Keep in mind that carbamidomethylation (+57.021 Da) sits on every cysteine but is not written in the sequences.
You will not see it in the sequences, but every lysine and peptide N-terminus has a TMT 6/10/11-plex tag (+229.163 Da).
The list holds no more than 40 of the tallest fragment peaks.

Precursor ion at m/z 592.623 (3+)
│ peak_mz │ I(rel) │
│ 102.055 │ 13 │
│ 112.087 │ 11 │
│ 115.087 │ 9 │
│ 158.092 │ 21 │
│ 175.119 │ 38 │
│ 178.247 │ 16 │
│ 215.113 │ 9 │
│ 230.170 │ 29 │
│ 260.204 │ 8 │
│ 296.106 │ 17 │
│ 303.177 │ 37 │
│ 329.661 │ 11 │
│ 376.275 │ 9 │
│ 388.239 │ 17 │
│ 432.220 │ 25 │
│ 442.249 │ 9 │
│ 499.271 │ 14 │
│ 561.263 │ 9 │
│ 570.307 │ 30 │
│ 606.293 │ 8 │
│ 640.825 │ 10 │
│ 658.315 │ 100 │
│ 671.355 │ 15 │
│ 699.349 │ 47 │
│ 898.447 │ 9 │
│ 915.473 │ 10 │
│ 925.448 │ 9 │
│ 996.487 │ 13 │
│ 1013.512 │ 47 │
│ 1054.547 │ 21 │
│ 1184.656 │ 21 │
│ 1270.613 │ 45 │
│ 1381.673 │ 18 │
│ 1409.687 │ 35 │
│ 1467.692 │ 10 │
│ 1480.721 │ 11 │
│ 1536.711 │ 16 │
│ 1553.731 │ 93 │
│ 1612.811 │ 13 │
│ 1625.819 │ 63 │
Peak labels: 175.119 = y1; 303.177 = y3; 432.220 = y4; 561.263 = y5; 658.315 = y6; 329.661 = y6^2+; 1013.512 = y9; 1270.613 = y12; 158.092 = y1-NH3; 215.113 = y2-NH3; 925.448 = y8-NH3; 996.487 = y9-NH3; 442.249 = b2-CH4SO; 499.271 = b3-CH4SO; 570.307 = b4-CH4SO; 699.349 = b5-CH4SO; 898.447 = b7-CH4SO; 1054.547 = b8-CH4SO; 1409.687 = b11-CH4SO; 1480.721 = b12-CH4SO; 102.055 = imm E; 112.087 = imm R-NH3; 230.170 = tag ion
Match: M(ox)EGAEAQRPEEAGR
Estimated probability: 0.99
Mods: oxidation on M1 | Formula: C68[13C]4H119N22[15N]O27S | Matched intensity: 63% | Cleavages seen: 7 of 13 | Protein match: Pentraxin-related protein PTX3 (PTX3, P26022) | Location: 134-147 | Observed mass: 1774.847 Da | Stretches of unproven order: M1-E2, G3-E5, A6-R8, A12-G13

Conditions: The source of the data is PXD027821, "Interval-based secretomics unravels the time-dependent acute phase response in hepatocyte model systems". The sample derives from Homo sapiens. Experimental condition: material: secretome (cell culture supernatant). The protease here was trypsin. Tandem mass spectra were obtained on Q Exactive.